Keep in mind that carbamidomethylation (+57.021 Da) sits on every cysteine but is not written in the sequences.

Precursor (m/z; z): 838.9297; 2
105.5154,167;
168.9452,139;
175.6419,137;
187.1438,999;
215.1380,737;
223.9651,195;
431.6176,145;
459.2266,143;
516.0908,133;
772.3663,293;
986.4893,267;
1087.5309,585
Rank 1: TIFDITTLFTDYAR 90%
Theoretical neutral mass: 1675.8457 Da
Explained intensity: 77%
Bond coverage: 4 of 13
Organism: Dictyostelium discoideum
Fragment ions:
772.3663  y6
986.4893  y8
1087.5309  y9
215.1380  b2
459.2266  b4-H2O
187.1438  a2

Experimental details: Species in the dataset: Dictyostelium discoideum and Salmonella enterica subsp. enterica serovar Typhimurium str. 14028S. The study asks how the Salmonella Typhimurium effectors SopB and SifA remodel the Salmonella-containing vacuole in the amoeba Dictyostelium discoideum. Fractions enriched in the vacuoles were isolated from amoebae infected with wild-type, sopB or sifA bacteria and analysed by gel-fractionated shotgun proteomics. Conditions of this sample: fraction: gel slice 2. Protein digestion was performed with trypsin. Spectra from Q Exactive, fragmentation method HCD.